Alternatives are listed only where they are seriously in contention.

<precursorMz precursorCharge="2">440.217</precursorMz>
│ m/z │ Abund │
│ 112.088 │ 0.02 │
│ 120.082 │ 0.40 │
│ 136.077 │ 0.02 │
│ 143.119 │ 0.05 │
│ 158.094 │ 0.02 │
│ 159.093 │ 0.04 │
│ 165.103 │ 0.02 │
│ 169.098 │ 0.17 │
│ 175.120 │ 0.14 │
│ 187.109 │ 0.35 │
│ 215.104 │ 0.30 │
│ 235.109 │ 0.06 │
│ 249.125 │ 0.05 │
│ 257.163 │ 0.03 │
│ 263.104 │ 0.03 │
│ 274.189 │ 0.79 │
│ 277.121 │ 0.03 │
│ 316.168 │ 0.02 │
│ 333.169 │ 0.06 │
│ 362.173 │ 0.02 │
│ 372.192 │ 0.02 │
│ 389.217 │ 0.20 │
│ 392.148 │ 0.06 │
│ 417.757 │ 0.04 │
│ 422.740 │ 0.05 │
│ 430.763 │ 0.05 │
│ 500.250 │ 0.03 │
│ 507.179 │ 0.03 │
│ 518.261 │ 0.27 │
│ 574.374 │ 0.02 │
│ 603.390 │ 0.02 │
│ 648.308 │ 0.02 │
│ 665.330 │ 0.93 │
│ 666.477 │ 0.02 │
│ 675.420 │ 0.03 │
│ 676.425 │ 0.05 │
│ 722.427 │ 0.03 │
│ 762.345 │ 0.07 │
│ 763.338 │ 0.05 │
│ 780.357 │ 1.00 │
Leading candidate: VDFEDVR (0.99)
PTMs: none; Theoretical neutral mass: 878.4134 Da; Share of listed intensity explained: 89%; Cleavages seen: 6 of 6; Order not fixed by the main ion series: none
Matched peaks: imm. R-NH3 = 112.088 | imm. F = 120.082 | y1-NH3 = 158.094 | y1 = 175.120 | a2 = 187.109 | b2 = 215.104 | internal DF-CO = 235.109 | internal FE-CO = 249.125 | y2-NH3 = 257.163 | internal DF = 263.104 | y2 = 274.189 | internal FE = 277.121 | y5^2 = 333.169 | b3 = 362.173 | y3-NH3 = 372.192 | y3 = 389.217 | internal DFE = 392.148 | y4-H2O = 500.250 | internal DFED = 507.179 | y4 = 518.261 | y5-NH3 = 648.308 | y5 = 665.330 | y6-H2O = 762.345 | y6-NH3 = 763.338 | y6 = 780.357

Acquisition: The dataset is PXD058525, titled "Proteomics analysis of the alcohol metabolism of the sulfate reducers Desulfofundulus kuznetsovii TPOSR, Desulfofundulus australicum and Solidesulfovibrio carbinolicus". Sample conditions: material: cells; genotype: wild type; treatment: electron donor: ethanol; dose: 20 mM; medium: sulfate basal medium with cobalt and vitamin B12; time: mid-exponential phase. For digestion, trypsin was used. Mass spectrometer Orbitrap Exploris 480, fragmentation HCD.